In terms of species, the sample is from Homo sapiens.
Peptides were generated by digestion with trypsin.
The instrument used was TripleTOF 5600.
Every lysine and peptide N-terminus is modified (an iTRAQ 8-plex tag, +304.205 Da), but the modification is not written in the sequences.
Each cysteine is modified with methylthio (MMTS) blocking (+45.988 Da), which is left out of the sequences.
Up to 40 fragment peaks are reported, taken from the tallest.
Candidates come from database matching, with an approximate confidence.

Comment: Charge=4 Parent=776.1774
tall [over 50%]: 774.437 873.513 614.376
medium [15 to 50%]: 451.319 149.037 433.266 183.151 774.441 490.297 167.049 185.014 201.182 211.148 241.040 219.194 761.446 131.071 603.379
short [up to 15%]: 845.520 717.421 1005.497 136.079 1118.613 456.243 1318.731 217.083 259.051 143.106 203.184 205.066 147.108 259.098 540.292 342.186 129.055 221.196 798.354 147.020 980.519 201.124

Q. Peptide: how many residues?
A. 22 residues long.

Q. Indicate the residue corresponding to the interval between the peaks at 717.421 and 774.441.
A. The spacing comes out at 57.020. That corresponds to glycine (G), residue mass 57.021.

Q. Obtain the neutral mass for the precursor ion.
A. Applying (m/z − 1.00728) × 4 yields 3100.680 Da.

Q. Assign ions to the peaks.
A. 451.319 (y1), 614.376 (y2), 761.446 (y3), 1118.613 (y6), 1318.731 (y8), 433.266 (b1), 490.297 (b2), 603.379 (b3), 717.421 (b4), 774.441 (b5), 873.513 (b6), 845.520 (a6), 201.124 (LS internal), 217.083 (SE internal)

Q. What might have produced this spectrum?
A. QGLNGVPILSEEELSLLDEFYK
Match probability: 0.99
Alternative assignments: nothing close

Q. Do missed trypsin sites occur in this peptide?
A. No.

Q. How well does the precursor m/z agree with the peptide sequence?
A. The theoretical m/z is 776.1771, which gives an error of +0.4 ppm.

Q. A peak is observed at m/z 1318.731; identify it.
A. m/z 1318.731 = y8; the last 8 residues (SLLDEFYK), charge 1+.